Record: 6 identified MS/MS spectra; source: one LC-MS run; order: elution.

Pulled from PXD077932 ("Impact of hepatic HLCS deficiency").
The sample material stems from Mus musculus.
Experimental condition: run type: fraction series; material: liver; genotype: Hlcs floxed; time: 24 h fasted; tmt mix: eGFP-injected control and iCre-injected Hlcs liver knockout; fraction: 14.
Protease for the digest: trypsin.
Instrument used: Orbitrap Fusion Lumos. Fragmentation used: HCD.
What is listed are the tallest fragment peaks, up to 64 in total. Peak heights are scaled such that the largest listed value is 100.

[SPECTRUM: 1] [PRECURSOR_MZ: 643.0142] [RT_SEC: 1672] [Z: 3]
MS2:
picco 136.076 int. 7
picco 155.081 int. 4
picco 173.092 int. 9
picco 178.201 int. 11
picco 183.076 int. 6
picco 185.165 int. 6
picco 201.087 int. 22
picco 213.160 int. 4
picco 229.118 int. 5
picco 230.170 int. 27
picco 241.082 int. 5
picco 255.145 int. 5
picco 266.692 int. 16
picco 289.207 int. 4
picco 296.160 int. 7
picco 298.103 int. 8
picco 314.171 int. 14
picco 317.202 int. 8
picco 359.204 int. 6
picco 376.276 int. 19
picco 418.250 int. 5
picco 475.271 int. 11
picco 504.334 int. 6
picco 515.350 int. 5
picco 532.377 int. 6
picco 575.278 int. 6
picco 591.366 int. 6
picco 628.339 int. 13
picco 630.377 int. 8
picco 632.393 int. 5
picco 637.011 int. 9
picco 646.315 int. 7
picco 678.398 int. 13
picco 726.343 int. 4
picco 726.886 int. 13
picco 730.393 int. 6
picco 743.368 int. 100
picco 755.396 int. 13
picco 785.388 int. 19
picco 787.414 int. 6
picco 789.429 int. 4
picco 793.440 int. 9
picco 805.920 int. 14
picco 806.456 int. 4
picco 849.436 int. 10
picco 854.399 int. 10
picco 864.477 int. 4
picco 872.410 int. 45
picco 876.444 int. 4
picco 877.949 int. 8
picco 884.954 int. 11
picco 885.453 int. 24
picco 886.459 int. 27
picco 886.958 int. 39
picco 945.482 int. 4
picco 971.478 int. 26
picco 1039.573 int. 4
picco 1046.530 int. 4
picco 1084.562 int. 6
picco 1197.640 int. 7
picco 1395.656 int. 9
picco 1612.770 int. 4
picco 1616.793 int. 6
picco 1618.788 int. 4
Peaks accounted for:
376.276,y1 +K[TMT6plex]
532.377,y2 +R
266.692,y2(2+)
1039.573,y7
1197.640,y9 +GT
726.886,y12(2+) +PGT
755.396,y13(2+) +G
805.920,y14(2+) +T
317.202,b1 +[TMT6plex]-S
418.250,b2 +T
475.271,b3 +G
730.393,b6 +PGT
787.414,b7 +G
945.482,b9 +TG
1046.530,b10 +T
1395.656,b13 +AYD
515.350,y2-NH3
630.377,y3-NH3
793.440,y4-NH3
864.477,y5-NH3
289.207,a1
637.011,p-H2O(3+)
136.076,imm Y
230.170,intact tag
Proposed sequence: [TMT6plex]-STGPGTGTGTAYDRK[TMT6plex] [confident]
Theoretical neutral mass: 1926.0212 Da
Residues the ladder does not order: P4-T6, A11-D13

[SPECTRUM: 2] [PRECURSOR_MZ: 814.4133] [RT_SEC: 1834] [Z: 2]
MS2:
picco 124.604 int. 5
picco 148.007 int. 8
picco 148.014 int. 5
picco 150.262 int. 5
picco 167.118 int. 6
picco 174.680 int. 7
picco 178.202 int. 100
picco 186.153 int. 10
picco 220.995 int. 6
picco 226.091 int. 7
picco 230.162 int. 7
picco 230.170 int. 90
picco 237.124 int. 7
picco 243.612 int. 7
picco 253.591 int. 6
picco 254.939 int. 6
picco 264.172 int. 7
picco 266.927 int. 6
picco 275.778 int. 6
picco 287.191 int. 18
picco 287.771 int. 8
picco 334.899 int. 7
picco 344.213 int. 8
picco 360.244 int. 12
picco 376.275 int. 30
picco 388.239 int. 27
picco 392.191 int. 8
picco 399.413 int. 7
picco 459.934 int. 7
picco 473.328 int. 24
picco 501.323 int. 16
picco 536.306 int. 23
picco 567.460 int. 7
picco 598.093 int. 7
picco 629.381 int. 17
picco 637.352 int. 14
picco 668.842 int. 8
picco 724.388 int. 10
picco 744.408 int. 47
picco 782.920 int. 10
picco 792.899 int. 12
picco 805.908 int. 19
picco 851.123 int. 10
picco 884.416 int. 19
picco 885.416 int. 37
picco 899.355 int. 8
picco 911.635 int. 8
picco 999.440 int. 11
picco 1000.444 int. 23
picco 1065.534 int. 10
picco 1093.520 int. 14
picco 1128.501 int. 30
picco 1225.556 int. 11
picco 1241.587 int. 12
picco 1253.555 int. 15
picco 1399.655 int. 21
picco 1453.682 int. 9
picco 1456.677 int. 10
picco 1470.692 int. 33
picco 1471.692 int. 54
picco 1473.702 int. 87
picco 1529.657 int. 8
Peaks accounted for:
376.275,y1 +K[TMT6plex]
536.306,y2 +C[Carbamidomethyl]
637.352,y3 +T
724.388,y4 +S
884.416,y5 +C[Carbamidomethyl]
999.440,y6 +D
287.191,b1 +[TMT6plex]-G
388.239,b2 +T
501.323,b3 +I
629.381,b4 +Q
744.408,b5 +D
360.244,a2
473.328,a3
230.170,intact tag
Proposed sequence: [TMT6plex]-GTIQDC[Carbamidomethyl]STC[Carbamidomethyl]K[TMT6plex] [confident]
Theoretical neutral mass: 1626.8111 Da
Residues the ladder does not order: none

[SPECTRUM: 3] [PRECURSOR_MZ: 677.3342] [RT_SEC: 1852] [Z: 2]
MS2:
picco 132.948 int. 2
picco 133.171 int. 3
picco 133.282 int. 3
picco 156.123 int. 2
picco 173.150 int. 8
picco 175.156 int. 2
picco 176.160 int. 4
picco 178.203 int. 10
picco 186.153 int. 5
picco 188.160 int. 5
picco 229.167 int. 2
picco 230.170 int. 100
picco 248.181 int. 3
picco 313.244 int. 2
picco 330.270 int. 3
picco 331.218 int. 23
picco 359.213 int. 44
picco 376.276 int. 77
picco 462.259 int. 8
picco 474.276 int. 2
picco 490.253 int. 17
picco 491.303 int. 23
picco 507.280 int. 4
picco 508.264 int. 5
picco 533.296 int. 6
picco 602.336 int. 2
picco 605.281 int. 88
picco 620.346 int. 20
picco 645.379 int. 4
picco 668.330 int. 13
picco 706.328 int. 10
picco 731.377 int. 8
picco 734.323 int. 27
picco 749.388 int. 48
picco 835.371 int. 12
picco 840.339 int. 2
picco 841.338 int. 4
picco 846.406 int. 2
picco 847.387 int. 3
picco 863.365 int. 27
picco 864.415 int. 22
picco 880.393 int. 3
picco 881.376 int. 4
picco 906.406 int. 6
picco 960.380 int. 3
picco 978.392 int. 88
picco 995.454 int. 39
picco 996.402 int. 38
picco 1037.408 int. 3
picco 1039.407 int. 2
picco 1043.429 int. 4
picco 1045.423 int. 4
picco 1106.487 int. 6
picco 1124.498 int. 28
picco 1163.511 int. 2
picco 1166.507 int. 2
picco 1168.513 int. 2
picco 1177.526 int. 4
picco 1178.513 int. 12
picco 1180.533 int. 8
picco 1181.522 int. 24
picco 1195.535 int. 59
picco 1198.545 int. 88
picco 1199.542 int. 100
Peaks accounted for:
376.276,y1 +K[TMT6plex]
491.303,y2 +D
620.346,y3 +E
749.388,y4 +E
864.415,y5 +D
995.454,y6 +M
359.213,b1 +[TMT6plex]-E
490.253,b2 +M
605.281,b3 +D
734.323,b4 +E
863.365,b5 +E
978.392,b6 +D
474.276,y2-NH3
602.336,y3-H2O
731.377,y4-H2O
846.406,y5-H2O
847.387,y5-NH3
960.380,b6-H2O
331.218,a1
462.259,a2
706.328,a4
835.371,a5
668.330,p-H2O(2+)
230.170,intact tag
Proposed sequence: [TMT6plex]-EMDEEDK[TMT6plex] [confident]
Theoretical neutral mass: 1352.6535 Da
Residues the ladder does not order: none

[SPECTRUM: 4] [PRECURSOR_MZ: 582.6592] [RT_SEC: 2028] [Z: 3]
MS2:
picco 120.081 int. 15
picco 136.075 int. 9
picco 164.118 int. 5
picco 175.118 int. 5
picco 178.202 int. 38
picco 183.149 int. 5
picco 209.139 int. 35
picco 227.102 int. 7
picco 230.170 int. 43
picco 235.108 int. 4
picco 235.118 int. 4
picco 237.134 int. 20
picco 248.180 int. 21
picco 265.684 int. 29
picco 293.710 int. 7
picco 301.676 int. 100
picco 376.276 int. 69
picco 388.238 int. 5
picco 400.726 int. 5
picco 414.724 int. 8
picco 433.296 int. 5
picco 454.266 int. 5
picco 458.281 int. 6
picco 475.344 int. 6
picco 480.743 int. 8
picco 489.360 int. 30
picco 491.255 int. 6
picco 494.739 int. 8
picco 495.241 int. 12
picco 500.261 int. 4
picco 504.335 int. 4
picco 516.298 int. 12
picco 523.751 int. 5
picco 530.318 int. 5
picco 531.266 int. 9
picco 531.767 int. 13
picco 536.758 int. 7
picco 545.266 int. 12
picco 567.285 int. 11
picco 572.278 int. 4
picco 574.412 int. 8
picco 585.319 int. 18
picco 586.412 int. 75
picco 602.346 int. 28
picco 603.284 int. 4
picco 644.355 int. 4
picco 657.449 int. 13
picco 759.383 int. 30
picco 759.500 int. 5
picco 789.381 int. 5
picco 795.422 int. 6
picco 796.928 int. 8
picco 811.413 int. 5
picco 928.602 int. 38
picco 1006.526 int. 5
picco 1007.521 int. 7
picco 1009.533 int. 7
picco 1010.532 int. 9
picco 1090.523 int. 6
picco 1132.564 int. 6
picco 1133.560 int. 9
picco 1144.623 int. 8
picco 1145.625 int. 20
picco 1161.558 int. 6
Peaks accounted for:
376.276,y1 +K[TMT6plex]
489.360,y2 +L
586.412,y3 +P
293.710,y3(2+)
657.449,y4 +A
1144.623,y8
602.346,b3 +[TMT6plex]-RTD
301.676,b3(2+)
414.724,b5(2+) +PE
494.739,b6(2+) +C[Carbamidomethyl]
545.266,b7(2+) +T
585.319,b3-NH3
811.413,b5-NH3
227.102,int PE
230.170,intact tag
Proposed sequence: [TMT6plex]-RTDPEC[Carbamidomethyl]TAPLK[TMT6plex] [confident]
Theoretical neutral mass: 1744.9548 Da
Residues the ladder does not order: R1-D3, P4-E5

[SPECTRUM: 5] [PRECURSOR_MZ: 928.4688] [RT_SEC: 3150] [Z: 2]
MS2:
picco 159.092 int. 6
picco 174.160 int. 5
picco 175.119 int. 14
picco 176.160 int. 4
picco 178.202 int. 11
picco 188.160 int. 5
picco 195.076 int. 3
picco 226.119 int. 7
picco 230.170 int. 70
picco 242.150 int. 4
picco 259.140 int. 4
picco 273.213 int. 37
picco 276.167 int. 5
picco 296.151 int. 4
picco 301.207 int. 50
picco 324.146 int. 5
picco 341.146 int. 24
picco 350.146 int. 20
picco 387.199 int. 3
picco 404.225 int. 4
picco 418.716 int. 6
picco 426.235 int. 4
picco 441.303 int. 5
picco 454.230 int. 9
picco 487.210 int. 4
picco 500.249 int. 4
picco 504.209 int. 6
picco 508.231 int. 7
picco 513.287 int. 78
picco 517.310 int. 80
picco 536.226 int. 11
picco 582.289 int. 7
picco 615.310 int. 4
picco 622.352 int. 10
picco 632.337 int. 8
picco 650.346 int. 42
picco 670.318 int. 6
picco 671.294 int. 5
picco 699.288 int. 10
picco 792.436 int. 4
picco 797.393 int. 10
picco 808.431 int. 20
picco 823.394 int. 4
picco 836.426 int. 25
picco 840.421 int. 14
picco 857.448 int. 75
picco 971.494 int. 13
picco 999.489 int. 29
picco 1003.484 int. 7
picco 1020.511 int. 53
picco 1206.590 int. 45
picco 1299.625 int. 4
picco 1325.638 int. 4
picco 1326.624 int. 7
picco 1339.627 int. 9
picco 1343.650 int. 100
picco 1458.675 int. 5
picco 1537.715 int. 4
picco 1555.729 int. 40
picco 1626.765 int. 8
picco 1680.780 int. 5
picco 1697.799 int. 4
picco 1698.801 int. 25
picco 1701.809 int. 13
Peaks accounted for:
175.119,y1 +R
276.167,y2 +T
404.225,y3 +Q
517.310,y4 +L
632.337,y5 +D
857.448,y7 +PQ
1020.511,y8 +Y
1206.590,y9 +W
1343.650,y10 +H
1458.675,y11 +D
1555.729,y12 +P
301.207,b1 +[TMT6plex]-A
513.287,b3 +PD
650.346,b4 +H
836.426,b5 +W
999.489,b6 +Y
500.249,b6(2+)
1339.627,b9 +PQD
670.318,b9(2+)
259.140,y2-NH3
387.199,y3-NH3
615.310,y5-NH3
840.421,y7-NH3
1003.484,y8-NH3
1325.638,y10-H2O
1326.624,y10-NH3
1537.715,y12-H2O
273.213,a1
622.352,a4
808.431,a5
971.494,a6
226.119,int PQ
242.150,int LQ
296.151,int HW-CO
324.146,int HW
341.146,int PQD
350.146,int PDH
454.230,int PQDL
487.210,int HWY
504.209,int YPQD
536.226,int PDHW
582.289,int PQDLQ
699.288,int PDHWY
159.092,imm W
230.170,intact tag
Proposed sequence: [TMT6plex]-APDHWYPQDLQTR [confident]
Theoretical neutral mass: 1854.9216 Da
Residues the ladder does not order: P7-Q8

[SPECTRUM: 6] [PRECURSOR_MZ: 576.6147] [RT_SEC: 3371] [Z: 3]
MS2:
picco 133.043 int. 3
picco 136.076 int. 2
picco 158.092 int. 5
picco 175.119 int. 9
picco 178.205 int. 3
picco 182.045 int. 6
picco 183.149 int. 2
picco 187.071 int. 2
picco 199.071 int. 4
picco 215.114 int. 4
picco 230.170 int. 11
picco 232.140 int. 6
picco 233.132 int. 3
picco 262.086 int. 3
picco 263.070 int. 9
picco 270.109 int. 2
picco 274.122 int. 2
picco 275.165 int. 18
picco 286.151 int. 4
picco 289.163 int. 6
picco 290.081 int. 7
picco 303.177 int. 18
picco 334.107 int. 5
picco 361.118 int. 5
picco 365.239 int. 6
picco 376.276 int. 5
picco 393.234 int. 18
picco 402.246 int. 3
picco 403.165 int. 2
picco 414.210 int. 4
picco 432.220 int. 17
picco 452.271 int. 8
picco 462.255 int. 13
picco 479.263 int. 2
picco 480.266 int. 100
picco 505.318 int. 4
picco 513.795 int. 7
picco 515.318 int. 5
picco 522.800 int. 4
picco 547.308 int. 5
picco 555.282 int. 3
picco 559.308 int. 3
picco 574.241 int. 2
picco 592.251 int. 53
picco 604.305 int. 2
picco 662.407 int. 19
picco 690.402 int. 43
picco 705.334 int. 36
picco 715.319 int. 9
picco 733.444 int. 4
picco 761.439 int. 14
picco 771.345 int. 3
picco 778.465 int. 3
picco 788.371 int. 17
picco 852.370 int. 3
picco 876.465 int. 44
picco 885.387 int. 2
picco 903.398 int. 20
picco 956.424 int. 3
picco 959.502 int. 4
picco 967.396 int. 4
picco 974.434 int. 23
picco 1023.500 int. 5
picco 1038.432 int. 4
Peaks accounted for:
175.119,y1 +R
232.140,y2 +G
303.177,y3 +A
432.220,y4 +E
592.251,y5 +C[Carbamidomethyl]
705.334,y6 +L
852.370,y7 +M[Oxidation]
967.396,y8 +D
1038.432,y9 +A
393.234,b1 +[TMT6plex]-Y
480.266,b2 +S
690.402,b4 +PI
761.439,b5 +A
876.465,b6 +D
1023.500,b7 +M[Oxidation]
158.092,y1-NH3
215.114,y2-NH3
286.151,y3-NH3
414.210,y4-H2O
574.241,y5-H2O
788.371,y7-CH4SO
903.398,y8-CH4SO
974.434,y9-CH4SO
462.255,b2-H2O
559.308,b3-H2O
959.502,b7-CH4SO
365.239,a1
452.271,a2
662.407,a4
733.444,a5
555.282,p-CH4SO(3+)
187.071,int AD
262.086,int C[Carbamidomethyl]E-CO
263.070,int DM[Oxidation]
274.122,int LC[Carbamidomethyl]
290.081,int C[Carbamidomethyl]E
334.107,int ADM[Oxidation]
361.118,int C[Carbamidomethyl]EA
403.165,int LC[Carbamidomethyl]E
133.043,imm C(cam)
136.076,imm Y
230.170,intact tag
Proposed sequence: [TMT6plex]-YSPIADM[Oxidation]LC[Carbamidomethyl]EAGR [confident]
Theoretical neutral mass: 1726.8221 Da
Residues the ladder does not order: P3-I4